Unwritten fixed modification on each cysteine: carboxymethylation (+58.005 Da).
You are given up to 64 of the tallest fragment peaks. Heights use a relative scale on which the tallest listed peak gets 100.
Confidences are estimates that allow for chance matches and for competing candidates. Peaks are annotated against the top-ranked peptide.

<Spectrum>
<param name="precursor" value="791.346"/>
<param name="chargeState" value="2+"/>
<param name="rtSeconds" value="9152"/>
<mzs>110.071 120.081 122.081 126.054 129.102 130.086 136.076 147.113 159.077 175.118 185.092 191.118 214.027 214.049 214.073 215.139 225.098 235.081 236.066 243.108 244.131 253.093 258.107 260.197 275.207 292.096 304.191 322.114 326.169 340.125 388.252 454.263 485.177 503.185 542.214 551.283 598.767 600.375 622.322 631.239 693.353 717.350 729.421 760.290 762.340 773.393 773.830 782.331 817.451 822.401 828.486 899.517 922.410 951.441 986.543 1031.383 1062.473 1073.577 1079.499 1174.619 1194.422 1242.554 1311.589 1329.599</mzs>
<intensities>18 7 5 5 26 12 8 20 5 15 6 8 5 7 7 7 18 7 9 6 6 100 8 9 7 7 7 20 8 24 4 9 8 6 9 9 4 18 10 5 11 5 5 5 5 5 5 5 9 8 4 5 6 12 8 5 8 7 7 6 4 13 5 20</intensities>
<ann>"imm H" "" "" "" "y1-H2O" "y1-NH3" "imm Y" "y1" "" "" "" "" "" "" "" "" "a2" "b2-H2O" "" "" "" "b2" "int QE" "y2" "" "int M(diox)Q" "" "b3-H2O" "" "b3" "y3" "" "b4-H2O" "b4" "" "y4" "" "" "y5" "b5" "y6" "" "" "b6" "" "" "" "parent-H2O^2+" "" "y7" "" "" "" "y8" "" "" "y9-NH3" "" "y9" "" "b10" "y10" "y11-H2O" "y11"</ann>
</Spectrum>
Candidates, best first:
  DHSYQEEAAM(diox)QLK, probability 90%
Calculated monoisotopic mass: 1580.6777 Da
Bonds covered: 11 of 12

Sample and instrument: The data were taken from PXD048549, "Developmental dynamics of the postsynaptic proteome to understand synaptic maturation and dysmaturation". The study's record names Callithrix jacchus and Mus musculus. Recorded for this sample: health: normal; time: adult; extract: postsynaptic density fraction. Digest: trypsin. Fragment spectra were generated by HCD and measured on Q Exactive HF-X.